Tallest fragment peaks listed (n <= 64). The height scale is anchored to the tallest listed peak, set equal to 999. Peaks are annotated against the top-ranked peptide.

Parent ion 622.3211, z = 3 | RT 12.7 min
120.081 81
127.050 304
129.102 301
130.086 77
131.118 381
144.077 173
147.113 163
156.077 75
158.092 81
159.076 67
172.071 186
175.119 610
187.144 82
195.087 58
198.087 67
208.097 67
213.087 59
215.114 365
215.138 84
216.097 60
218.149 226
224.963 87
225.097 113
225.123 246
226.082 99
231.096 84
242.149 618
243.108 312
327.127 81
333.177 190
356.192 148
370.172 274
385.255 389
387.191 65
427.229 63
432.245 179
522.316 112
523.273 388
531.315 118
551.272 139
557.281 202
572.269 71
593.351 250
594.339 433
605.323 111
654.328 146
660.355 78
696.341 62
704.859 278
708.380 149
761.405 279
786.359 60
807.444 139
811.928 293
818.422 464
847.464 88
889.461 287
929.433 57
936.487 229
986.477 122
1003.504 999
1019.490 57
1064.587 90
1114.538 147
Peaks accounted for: 175.12 [y1 +R], 385.26 [y3 +PI], 522.32 [y4 +H], 593.35 [y5 +A], 708.38 [y6 +D], 807.44 [y7 +V], 936.49 [y8 +E], 1064.59 [y9 +K], 704.86 [y12^2 +TNE], 761.41 [y13^2 +L], 811.93 [y14^2 +T], 172.07 [b1 +(cam)-N], 243.11 [b2 +A], 158.09 [y1-17], 696.34 [y12-17^2], 225.10 [b2-18], 226.08 [b2-17], 327.13 [b3-17], 144.08 [a1], 215.11 [a2]
Best match: (cam)-NATLTNEKEVDAHPIR (leaning, 65%); or (cam)-NATLTNEKEVDAHPLR (doubtful, 20%)

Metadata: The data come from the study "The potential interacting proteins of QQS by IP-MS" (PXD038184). Source species: Arabidopsis thaliana. Recorded for this sample: material: anthers; time: flower stage 12-15; extract: immunoprecipitate. The protease used was trypsin. Fragmentation was carried out by HCD, with LTQ as the instrument.